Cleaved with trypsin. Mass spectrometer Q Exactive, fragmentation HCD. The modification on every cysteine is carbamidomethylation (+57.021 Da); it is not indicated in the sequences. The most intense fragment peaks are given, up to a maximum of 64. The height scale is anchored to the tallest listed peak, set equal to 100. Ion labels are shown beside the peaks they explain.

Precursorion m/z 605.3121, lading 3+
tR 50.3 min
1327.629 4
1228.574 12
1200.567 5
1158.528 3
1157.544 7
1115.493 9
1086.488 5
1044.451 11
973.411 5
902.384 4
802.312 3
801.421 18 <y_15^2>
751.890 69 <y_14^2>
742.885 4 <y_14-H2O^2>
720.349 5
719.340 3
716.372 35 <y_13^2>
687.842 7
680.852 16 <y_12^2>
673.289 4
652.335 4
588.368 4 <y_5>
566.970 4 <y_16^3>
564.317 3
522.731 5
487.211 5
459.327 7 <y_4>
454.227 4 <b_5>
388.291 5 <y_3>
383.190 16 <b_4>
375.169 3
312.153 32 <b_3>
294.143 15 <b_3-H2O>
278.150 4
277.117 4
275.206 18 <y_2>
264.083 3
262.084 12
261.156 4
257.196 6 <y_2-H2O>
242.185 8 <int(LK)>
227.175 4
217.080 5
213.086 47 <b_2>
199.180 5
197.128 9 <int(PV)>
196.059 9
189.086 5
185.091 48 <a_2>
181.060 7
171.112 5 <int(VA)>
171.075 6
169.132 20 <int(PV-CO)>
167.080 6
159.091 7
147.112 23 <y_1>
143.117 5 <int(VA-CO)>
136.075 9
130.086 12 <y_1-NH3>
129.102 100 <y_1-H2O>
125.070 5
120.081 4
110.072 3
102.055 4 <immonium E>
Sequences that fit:
1. DPVAAGSRDDEIEALKK - almost certain, 99%
Formula: C76H128N22O29; Monoisotopic mass: 1812.9218 Da; Error: -4.0 ppm; Share of listed intensity explained: 72%; Bond coverage: 10 of 16; Observed mass: 1812.914 Da